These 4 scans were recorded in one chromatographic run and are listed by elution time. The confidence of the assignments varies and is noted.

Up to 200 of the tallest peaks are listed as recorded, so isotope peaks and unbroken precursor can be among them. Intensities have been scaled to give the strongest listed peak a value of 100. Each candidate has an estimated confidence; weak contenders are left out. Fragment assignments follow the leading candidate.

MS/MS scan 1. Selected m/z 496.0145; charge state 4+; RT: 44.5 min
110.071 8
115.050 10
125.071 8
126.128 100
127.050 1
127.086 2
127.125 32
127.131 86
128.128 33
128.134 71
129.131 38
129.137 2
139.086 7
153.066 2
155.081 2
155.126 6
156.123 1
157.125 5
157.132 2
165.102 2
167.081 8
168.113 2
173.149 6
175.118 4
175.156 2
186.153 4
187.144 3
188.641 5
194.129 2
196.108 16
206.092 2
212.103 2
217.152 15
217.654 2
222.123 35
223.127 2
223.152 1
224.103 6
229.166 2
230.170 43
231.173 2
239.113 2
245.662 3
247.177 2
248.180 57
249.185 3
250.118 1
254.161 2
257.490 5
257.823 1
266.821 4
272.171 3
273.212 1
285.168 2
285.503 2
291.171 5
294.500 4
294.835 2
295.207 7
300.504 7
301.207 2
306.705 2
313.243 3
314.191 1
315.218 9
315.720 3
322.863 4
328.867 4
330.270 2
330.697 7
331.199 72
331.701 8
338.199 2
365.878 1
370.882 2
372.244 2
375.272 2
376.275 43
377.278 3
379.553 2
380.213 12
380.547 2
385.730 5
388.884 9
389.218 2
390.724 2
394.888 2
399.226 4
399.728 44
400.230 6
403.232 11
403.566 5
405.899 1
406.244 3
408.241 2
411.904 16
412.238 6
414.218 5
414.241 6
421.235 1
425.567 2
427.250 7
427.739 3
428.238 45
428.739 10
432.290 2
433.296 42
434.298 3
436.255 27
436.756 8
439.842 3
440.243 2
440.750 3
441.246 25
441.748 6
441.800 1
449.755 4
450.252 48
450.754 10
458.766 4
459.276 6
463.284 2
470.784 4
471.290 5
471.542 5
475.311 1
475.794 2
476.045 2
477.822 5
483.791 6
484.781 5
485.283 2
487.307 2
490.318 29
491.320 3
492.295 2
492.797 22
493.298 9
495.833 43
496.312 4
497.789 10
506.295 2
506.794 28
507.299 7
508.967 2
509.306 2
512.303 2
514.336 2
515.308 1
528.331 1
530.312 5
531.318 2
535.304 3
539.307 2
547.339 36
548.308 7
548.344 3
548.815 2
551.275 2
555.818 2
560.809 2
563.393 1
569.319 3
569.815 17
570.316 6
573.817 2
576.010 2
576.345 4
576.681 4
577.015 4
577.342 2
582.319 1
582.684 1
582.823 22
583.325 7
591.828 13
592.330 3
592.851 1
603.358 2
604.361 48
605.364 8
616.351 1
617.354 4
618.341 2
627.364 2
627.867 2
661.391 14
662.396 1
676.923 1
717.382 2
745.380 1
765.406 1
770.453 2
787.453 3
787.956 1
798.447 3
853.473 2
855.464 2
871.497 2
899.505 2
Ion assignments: none made
Ranked matches: unidentified
Precursor neutral mass: 1980.029 Da

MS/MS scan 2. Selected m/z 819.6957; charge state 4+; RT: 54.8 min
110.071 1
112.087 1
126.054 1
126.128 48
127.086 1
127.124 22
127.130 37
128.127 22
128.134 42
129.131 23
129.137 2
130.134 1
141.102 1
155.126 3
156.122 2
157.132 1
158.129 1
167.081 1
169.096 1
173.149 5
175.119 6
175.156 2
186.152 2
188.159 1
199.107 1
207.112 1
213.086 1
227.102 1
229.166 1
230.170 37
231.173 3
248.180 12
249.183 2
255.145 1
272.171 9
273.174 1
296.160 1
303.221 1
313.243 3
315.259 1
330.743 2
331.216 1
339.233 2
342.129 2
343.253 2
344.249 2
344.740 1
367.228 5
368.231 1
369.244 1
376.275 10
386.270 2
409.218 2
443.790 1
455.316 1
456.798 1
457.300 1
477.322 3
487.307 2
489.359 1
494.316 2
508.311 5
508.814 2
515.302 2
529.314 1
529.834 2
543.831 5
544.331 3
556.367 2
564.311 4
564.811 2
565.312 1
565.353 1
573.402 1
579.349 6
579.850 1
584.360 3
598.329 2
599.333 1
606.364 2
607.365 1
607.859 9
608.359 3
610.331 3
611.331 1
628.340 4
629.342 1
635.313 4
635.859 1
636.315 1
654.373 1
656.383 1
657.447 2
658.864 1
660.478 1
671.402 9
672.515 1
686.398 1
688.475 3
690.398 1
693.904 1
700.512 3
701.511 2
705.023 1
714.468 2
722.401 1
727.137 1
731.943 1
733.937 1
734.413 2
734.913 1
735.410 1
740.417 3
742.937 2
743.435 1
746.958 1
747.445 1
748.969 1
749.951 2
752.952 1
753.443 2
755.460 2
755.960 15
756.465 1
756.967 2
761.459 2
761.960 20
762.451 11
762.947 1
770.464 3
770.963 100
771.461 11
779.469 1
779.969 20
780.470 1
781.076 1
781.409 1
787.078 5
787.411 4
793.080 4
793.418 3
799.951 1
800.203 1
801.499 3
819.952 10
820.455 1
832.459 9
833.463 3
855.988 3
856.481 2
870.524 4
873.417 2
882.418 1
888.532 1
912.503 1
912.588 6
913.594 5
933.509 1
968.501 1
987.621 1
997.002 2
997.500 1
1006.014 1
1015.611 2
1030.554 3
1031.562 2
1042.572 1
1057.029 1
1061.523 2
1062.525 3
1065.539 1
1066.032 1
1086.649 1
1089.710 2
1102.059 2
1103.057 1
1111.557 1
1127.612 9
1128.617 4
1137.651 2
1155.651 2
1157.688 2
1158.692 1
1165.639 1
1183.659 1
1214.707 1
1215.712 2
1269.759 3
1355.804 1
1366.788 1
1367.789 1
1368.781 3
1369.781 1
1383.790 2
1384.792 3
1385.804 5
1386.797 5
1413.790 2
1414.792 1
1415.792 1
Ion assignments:
* 376.275 = y1
* 477.322 = y2
* 606.364 = y3
* 832.459 = y5
* 933.509 = y6
* 1030.554 = y7
* 1127.612 = y8
* 564.311 = y8^2
* 742.937 = y9^2
* 331.216 = b1
* 688.475 = b2
* 344.740 = b2^2
* 443.790 = b4^2
* 733.937 = y9-H2O^2
* 690.398 = b10-H2O^2
* 303.221 = a1
* 660.478 = a2
* 230.170 = tag ion
* 126.128 = reporter ion
* 127.124 = reporter ion
* 127.130 = reporter ion
* 128.127 = reporter ion
* 128.134 = reporter ion
* 129.131 = reporter ion
* 129.137 = reporter ion
* 130.134 = reporter ion
* 231.173 = tag ion 13C
* 564.811 = y8^2 13C
* 565.312 = y8^2 13C2
* 607.365 = y3 13C
* 743.435 = y9^2 13C
* 833.463 = y5 13C
* 1031.562 = y7 13C
* 1128.617 = y8 13C
Ranked matches:
1) (+229.16)-TK(+229.16)PTQAAGPSS(+79.97)PQK(+229.16)PPTPEETK(+229.16) with an M+2 precursor: 65%
2) (+229.16)-TK(+229.16)PTQAAGPS(+79.97)SPQK(+229.16)PPTPEETK(+229.16) with an M+2 precursor: 15%
3) something else: 20%
Localization is not certain.
Precursor neutral mass: 3274.754 Da (M+2 peak)

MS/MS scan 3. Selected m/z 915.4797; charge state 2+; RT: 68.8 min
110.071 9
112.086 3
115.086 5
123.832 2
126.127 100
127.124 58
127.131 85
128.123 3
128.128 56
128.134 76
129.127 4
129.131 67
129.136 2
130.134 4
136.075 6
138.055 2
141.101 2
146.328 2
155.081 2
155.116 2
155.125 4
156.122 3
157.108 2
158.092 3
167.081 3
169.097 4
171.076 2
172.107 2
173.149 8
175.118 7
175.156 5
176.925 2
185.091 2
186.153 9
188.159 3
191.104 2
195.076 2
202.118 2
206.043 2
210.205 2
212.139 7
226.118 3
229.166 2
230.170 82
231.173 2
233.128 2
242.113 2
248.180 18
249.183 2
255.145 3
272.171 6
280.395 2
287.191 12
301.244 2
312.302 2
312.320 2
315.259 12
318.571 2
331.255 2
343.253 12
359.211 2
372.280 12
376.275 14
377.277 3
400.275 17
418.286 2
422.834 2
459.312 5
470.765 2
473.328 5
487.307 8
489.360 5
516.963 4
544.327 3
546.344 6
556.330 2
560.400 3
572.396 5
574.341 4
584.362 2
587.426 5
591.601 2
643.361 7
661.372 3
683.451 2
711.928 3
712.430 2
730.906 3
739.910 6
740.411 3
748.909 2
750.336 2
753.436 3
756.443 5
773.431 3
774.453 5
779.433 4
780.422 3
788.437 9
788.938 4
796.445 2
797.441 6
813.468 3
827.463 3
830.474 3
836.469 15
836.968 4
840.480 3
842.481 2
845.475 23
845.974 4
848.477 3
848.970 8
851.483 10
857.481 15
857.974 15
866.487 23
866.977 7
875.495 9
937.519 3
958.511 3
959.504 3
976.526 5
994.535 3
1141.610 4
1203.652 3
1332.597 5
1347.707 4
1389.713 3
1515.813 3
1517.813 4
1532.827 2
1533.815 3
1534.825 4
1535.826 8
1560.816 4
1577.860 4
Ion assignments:
* 175.118 = y1
* 272.171 = y2
* 343.253 = b1
* 400.275 = b2
* 487.307 = b3
* 574.341 = b4
* 661.372 = b5
* 774.453 = b6
* 937.519 = b7
* 994.535 = b8
* 157.108 = y1-H2O
* 158.092 = y1-NH3
* 255.145 = y2-NH3
* 958.511 = y9-H3PO4
* 1389.713 = y14-H3PO4
* 556.330 = b4-H2O
* 643.361 = b5-H2O
* 756.443 = b6-H2O
* 976.526 = b8-H2O
* 730.906 = b13-H3PO4^2
* 779.433 = b14-H3PO4^2
* 315.259 = a1
* 372.280 = a2
* 459.312 = a3
* 546.344 = a4
* 866.487 = parent-H3PO4^2
* 112.086 = immonium R-NH3
* 136.075 = immonium Y
* 230.170 = tag ion
* 126.127 = reporter ion
* 127.124 = reporter ion
* 127.131 = reporter ion
* 128.123 = reporter ion
* 128.128 = reporter ion
* 128.134 = reporter ion
* 129.127 = reporter ion
* 129.131 = reporter ion
* 129.136 = reporter ion
* 130.134 = reporter ion
* 231.173 = tag ion 13C
Ranked matches:
1) (+229.16)-LGSSSLYGLGAS(+79.97)RPR: 98%
Mass error: +2.7 ppm
Bond coverage: 10 of 14
Precursor neutral mass: 1828.945 Da
Residues whose order the peaks leave open: L9-R13

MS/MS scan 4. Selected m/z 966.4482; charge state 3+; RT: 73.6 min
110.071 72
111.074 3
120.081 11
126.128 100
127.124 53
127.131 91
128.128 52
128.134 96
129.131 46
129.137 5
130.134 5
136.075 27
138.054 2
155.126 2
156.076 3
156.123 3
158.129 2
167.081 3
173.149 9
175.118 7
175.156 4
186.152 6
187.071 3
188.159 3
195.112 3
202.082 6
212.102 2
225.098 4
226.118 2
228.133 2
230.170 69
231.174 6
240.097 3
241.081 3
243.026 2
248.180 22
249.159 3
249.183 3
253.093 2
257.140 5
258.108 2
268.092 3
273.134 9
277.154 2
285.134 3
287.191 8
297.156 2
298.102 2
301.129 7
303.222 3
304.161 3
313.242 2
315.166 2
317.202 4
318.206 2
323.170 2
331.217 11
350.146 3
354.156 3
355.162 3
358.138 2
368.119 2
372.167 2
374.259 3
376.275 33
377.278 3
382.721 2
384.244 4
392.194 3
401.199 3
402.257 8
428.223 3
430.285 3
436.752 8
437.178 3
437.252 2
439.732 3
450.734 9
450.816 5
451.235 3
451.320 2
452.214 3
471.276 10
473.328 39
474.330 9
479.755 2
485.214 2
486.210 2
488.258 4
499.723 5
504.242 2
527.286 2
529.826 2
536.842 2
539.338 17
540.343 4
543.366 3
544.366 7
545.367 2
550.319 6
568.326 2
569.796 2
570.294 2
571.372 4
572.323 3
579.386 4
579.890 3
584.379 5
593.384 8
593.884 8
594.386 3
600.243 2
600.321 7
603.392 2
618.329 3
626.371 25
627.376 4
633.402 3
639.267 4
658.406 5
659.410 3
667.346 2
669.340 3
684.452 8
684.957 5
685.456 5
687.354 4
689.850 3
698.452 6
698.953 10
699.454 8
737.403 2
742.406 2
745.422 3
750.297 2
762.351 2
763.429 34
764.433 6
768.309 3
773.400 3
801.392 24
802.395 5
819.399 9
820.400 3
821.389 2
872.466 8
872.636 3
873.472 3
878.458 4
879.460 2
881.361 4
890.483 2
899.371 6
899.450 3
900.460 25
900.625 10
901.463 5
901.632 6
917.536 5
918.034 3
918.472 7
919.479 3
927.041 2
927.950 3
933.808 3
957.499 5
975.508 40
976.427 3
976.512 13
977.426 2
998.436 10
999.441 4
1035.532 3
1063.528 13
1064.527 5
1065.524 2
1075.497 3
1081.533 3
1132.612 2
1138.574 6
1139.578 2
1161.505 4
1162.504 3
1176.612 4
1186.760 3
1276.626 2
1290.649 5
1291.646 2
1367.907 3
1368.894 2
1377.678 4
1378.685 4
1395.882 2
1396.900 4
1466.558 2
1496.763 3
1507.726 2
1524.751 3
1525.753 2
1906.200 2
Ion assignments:
* 376.275 = y1
* 539.338 = y2
* 626.371 = y3
* 763.429 = y4
* 878.458 = y5
* 439.732 = y5^2
* 975.508 = y6
* 488.258 = y6^2
* 1138.574 = y7
* 569.796 = y7^2
* 331.217 = b1
* 402.257 = b2
* 899.371 = b6
* 998.436 = b7
* 1161.505 = b8
* 745.422 = y4-H2O
* 957.499 = y6-H2O
* 384.244 = b2-H2O
* 471.276 = b3-H3PO4
* 600.321 = b4-H3PO4
* 687.354 = b5-H3PO4
* 801.392 = b6-H3PO4
* 881.361 = b6-H2O
* 900.460 = b7-H3PO4
* 1063.528 = b8-H3PO4
* 1176.612 = b9-H3PO4
* 1290.649 = b10-H3PO4
* 1377.678 = b11-H3PO4
* 1524.751 = b12-H3PO4
* 303.222 = a1
* 374.259 = a2
* 202.082 = int(SN)
* 225.098 = int(HS)
* 228.133 = int(LN)
* 249.159 = int(YL-CO)
* 253.093 = int(DH)
* 257.140 = int(FH-CO)
* 273.134 = int(HY-CO)
* 277.154 = int(YL)
* 285.134 = int(FH)
* 297.156 = int(LNS-H2O)
* 301.129 = int(HY)
* 315.166 = int(LNS)
* 350.146 = int(PDH)
* 354.156 = int(SFH-H2O)
* 372.167 = int(SFH)
* 437.178 = int(PDHS)
* 486.210 = int(NSFH)
* 600.243 = int(PDHSY)
* 110.071 = immonium H
* 120.081 = immonium F
* 136.075 = immonium Y
* 230.170 = tag ion
* 126.128 = reporter ion
* 127.124 = reporter ion
* 127.131 = reporter ion
* 128.128 = reporter ion
* 128.134 = reporter ion
* 129.131 = reporter ion
* 129.137 = reporter ion
* 130.134 = reporter ion
* 111.074 = immonium H 13C
* 231.174 = tag ion 13C
* 377.278 = y1 13C
* 540.343 = y2 13C
* 570.294 = y7^2 13C
* 627.376 = y3 13C
* 764.433 = y4 13C
* 802.395 = b6-H3PO4 13C
* 879.460 = y5 13C
* 901.463 = b7-H3PO4 13C
* 976.512 = y6 13C
* 999.441 = b7 13C
* 1064.527 = b8-H3PO4 13C
* 1065.524 = b8-H3PO4 13C2
* 1139.578 = y7 13C
* 1162.504 = b8 13C
* 1291.646 = b10-H3PO4 13C
* 1378.685 = b11-H3PO4 13C
* 1525.753 = b12-H3PO4 13C
Ranked matches:
1) (+229.16)-TAS(+79.97)ESNVYLNSFHYPDHSYK(+229.16): 95%
Mass error: -8.5 ppm
Bond coverage: 12 of 19
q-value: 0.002
Precursor neutral mass: 2896.323 Da
Residues whose order the peaks leave open: S3-N6, L9-H13

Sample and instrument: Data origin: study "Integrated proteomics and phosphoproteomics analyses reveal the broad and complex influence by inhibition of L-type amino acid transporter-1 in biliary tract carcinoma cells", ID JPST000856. The analysed material came from Homo sapiens. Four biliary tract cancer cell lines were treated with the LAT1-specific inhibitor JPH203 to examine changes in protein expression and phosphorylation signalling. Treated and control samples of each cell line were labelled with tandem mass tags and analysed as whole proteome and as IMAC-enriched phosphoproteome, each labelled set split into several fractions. Experimental condition: strain: HuCCT1; material: biliary tract cancer cells; extract: IMAC phosphopeptide enrichment. The digesting enzyme was trypsin. The instrument used was Q Exactive.